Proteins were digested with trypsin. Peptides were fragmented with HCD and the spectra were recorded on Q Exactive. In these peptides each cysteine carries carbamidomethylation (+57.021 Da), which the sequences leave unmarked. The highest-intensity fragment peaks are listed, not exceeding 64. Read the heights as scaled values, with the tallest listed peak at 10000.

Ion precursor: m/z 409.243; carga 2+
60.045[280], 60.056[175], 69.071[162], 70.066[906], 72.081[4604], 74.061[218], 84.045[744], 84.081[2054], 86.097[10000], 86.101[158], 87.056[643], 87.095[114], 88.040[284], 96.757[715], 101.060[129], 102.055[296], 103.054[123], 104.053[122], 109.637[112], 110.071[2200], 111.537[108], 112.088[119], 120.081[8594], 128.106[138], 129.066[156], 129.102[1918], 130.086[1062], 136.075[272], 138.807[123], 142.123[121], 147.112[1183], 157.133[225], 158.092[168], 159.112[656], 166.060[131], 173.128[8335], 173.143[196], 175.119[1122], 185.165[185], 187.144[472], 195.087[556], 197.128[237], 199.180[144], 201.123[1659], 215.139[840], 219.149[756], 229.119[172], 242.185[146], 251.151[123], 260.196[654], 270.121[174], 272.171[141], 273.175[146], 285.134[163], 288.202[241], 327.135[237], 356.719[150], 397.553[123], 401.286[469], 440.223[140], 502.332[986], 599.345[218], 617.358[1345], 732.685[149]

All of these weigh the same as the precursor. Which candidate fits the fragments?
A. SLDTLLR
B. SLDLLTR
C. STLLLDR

Selected: A, SLDTLLR.

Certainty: 95%
Labelled peaks:
- 175.12: y1
- 288.20: y2
- 401.29: y3
- 502.33: y4
- 617.36: y5
- 201.12: b2
- 158.09: y1-NH3
- 599.35: y5-H2O
- 356.72: y6-H2O++
- 60.05: a1
- 173.13: a2
- 187.14: internal TL-CO
- 197.13: internal TL-H2O
- 215.14: internal TL
- 229.12: internal LD
- 74.06: Imm-T
- 86.10: Imm-L/I
- 88.04: Imm-D
- 112.09: Imm-R-NH3